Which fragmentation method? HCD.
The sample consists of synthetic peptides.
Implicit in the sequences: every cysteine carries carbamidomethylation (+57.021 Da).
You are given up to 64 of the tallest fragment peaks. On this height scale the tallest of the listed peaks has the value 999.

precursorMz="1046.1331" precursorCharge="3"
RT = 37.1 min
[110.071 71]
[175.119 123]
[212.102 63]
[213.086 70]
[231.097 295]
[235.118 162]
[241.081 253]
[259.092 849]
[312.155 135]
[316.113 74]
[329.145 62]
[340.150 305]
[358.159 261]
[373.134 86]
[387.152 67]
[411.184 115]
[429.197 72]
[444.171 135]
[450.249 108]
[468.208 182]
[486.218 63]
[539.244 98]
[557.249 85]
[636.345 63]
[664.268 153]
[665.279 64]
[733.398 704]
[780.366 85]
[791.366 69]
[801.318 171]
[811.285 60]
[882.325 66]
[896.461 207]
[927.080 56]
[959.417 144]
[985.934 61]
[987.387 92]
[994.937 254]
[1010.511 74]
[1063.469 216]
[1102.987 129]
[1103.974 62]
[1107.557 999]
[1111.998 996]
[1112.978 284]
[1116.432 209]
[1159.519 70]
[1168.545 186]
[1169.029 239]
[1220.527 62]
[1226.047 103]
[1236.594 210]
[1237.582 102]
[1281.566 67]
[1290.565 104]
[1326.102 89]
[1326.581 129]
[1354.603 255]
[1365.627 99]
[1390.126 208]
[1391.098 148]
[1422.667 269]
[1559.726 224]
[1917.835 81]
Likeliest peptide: EEVAGAEDLPHAGGEDHGEEPNYPSVFQR [99%]
Mods: none
Molecular formula: C134H194N38O50
Mass error: -1.0 ppm
Matched peaks: 175.119 is y1+, 450.249 is y3+, 636.345 is y5+, 733.398 is y6+, 896.461 is y7+, 1010.511 is y8+, 1107.557 is y9+, 1236.594 is y10+, 1365.627 is y11+, 1422.667 is y12+, 1559.726 is y13+, 780.366 is y13++, 1917.835 is y17+, 959.417 is y17++, 994.937 is y18++, 1063.469 is y19++, 1111.998 is y20++, 1168.545 is y21++, 1226.047 is y22++, 1290.565 is y23++, 1326.102 is y24++, 1354.603 is y25++, 1390.126 is y26++, 927.080 is y26+++, 259.092 is b2+, 358.159 is b3+, 429.197 is b4+, 486.218 is b5+, 557.249 is b6+, 801.318 is b8+, 985.934 is y18-H2O++, 1102.987 is y20-H2O++, 1159.519 is y21-H2O++, 1281.566 is y23-H2O++, 241.081 is b2-H2O+, 340.150 is b3-H2O+, 411.184 is b4-H2O+, 468.208 is b5-H2O+, 539.244 is b6-H2O+, 231.097 is a2+, 212.102 is internal PN, 235.118 is internal PH, 316.113 is internal AED, 329.145 is internal AGAE, 373.134 is internal GAED, 110.071 is imm H